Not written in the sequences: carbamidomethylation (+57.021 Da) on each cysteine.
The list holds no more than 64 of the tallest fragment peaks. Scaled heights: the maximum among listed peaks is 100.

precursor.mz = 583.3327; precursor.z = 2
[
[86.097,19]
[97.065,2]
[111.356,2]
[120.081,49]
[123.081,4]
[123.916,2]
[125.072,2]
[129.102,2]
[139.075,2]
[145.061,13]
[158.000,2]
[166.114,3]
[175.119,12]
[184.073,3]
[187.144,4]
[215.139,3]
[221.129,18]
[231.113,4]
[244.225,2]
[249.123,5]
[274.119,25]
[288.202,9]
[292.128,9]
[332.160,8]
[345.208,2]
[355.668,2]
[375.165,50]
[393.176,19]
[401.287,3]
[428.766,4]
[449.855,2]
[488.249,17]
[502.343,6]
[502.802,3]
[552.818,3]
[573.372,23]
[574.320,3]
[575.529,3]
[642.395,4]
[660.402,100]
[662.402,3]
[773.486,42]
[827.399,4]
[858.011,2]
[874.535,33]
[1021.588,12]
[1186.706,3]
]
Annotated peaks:
86.097,imm. L/I
120.081,imm. F
145.061,b1
175.119,y1
187.144,internal-TL-28
215.139,internal-TL
221.129,internal-FT-28
231.113,internal-FT-18
249.123,internal-FT
274.119,b2-18
288.202,y2
292.128,b2
375.165,b3-18
393.176,b3
401.287,y3
428.766,y8-18(2+)
488.249,b4-18
573.372,y5
574.320,parent-18(2+)
642.395,y6-18
660.402,y6
773.486,y7
874.535,y8
Likeliest peptide: [+43.0058]-TFTLSATLLR (99%)
Chemical formula: C52H88N14O16
Calculated mass: 1164.6503 Da
Matched intensity: 85%
Bonds covered: 8 of 9
Protein match: Zinc finger protein 629 (ZNF629, Q9UEG4)

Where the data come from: Organism(s): Homo sapiens. Sample conditions: strain: U2OS; treatment: untreated; time: 0 h; extract: His10-SUMO-2 conjugate purification (denaturing). The protein sample was treated with trypsin for digestion. Fragmentation: HCD.